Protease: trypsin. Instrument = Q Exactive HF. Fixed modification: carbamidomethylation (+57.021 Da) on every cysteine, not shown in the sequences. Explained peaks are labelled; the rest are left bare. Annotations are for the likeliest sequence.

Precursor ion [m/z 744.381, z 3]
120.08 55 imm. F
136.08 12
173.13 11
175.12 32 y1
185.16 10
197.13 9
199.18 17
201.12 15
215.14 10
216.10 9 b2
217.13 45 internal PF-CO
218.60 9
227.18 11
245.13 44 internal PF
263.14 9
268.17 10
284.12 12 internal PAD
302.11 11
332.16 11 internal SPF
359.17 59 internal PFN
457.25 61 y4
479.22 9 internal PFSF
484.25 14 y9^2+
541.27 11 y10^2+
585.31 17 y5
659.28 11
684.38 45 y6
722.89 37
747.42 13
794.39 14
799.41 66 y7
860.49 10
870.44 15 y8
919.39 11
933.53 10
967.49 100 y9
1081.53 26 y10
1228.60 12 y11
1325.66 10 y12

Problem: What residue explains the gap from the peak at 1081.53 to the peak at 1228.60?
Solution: Peak-to-peak difference 147.07; matches phenylalanine (F), residue mass 147.07.

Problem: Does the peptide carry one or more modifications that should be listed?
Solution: Negative.

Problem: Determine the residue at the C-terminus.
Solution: R, that is, arginine.

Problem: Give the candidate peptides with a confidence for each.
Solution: QSPFSFVLPFNPADVQPNAR - 99%

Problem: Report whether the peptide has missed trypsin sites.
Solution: No site was missed.